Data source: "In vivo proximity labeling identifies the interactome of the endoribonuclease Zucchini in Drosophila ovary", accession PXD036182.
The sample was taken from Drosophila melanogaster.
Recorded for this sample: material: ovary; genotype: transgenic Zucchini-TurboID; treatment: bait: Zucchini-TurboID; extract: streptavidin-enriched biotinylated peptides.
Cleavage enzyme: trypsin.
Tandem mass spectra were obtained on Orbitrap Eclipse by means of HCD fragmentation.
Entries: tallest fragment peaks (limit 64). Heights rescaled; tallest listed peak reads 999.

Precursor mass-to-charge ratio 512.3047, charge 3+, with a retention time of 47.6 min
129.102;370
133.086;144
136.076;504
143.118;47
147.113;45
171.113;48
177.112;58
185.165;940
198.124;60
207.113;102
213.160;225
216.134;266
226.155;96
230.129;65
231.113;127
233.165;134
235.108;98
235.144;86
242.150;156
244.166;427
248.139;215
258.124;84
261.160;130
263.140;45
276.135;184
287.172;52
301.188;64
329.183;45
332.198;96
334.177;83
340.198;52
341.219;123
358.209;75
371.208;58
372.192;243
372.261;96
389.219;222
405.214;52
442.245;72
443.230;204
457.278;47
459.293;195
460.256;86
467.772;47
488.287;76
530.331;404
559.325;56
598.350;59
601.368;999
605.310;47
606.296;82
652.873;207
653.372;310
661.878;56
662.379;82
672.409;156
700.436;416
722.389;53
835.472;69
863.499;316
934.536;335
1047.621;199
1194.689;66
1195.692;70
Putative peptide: VIQFLAYVAASKPK - secure, 99%
Elemental formula: C74H119N17O18; Share of listed intensity explained: 86%; Backbone bonds with an ion: 12 of 13; Stretches of unproven order: V1-I2
Identified fragments: 601.37 b5 | 185.17 a2 | 136.08 imm Y | 244.17 y2 | 700.44 y7 | 530.33 y5 | 129.10 y1-H2O | 934.54 b8 | 863.50 y8 | 653.37 y12-H2O(2+) 13C | 216.13 SK internal | 213.16 b2 | 389.22 IQF internal | 248.14 QF-CO internal | 652.87 y12-H2O(2+) | 1047.62 y10 | 459.29 y4 | 276.14 QF internal | 672.41 b6 | 242.15 IQ internal | 233.17 FL-CO internal | 261.16 FL internal | 341.22 b3 | 207.11 AY-CO internal | 235.11 AY internal | 332.20 FLA internal | 372.26 y3 | 226.16 y2-H2O | 460.26 QFLA internal | 235.14 YV-CO internal | 334.18 AYV internal | 662.38 y12(2+) 13C | 488.29 b4 | 358.21 AASK internal | 1195.69 y11 13C | 835.47 b7 | 1194.69 y11 | 301.19 y6(2+) | 198.12 SK-H2O internal | 661.88 y12(2+) | 287.17 ASK internal | 405.21 AYVA internal | 171.11 VA internal | 143.12 VA-CO internal | 467.77 y9(2+) | 147.11 y1 | 329.18 VAAS internal | 263.14 YV internal